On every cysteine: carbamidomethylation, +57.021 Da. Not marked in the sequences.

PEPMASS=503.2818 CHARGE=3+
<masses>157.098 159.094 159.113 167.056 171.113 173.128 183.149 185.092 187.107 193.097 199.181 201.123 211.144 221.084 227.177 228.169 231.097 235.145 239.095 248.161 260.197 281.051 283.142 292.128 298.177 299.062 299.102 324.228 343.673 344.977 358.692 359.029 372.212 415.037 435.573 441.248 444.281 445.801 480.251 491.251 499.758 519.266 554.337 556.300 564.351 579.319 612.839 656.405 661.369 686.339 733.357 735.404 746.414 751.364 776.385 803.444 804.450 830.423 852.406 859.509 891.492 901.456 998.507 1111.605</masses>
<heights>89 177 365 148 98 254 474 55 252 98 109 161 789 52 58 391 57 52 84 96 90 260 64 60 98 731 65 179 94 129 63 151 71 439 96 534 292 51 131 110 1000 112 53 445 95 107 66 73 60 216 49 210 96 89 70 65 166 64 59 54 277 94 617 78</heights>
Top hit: VSPLLPANHVTMTK [0.99]
Mods: none
Precursor mass error: +0.5 ppm
Matched intensity: 38%
Protein match: Isoleucine--tRNA ligase, mitochondrial (IARS2, A0A3Q2I7V9)
Measured neutral mass: 1506.824 Da
Order not fixed by the main ion series: V1-S2, T11-M12, T13-K14
Peaks accounted for:
  248.161 y2
  480.251 y4
  579.319 y5
  358.692 y6^2
  830.423 y7
  901.456 y8
  998.507 y9
  499.758 y9^2
  1111.605 y10
  556.300 y10^2
  612.839 y11^2
  661.369 y12^2
  441.248 y12^3
  187.107 b2
  491.251 y9-NH3^2
  159.113 a2
  283.142 int. PAN
  298.177 int. SPL
  324.228 int. PLL
  519.266 int. PANHV

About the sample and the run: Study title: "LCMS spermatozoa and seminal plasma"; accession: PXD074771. Species of origin: Equus caballus. Recorded for this sample: material: spermatozoa (semen pellet). Proteolysis: trypsin. Fragmentation: HCD; instrument: Q Exactive HF.